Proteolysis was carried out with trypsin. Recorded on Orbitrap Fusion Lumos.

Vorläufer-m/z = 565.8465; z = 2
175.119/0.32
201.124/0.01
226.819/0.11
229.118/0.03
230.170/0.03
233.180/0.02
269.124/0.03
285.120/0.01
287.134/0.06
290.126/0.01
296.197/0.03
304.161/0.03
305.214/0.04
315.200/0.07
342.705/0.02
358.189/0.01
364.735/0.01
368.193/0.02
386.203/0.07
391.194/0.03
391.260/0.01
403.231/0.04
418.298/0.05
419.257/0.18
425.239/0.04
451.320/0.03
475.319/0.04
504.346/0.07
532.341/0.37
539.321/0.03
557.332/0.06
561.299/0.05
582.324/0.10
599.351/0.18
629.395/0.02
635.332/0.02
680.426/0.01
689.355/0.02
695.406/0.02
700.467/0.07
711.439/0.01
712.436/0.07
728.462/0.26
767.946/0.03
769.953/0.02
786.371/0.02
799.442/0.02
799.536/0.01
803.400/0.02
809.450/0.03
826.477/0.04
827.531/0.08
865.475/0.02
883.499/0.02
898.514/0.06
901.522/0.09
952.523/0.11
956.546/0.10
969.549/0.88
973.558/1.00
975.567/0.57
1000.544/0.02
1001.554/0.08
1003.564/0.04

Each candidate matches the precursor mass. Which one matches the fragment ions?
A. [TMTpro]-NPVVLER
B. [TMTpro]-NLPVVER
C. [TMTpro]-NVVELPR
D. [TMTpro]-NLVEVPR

(B)

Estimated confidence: 0.99
Assigned peaks: y1 (175.12), y2-NH3 (287.13), internal-PVV (296.20), y2 (304.16), whole tag (305.21), y3-NH3 (386.20), a1 (391.26), y3 (403.23), b1 (419.26), internal-PVVE (425.24), a2 (504.35), b2 (532.34), p-NH3 2+ (557.33), y5-NH3 (582.32), y5 (599.35), b3 (629.40), y6-NH3 (695.41), a4 (700.47), b4-NH3 (711.44), y6 (712.44), b4 (728.46), a5 (799.54), b5 (827.53)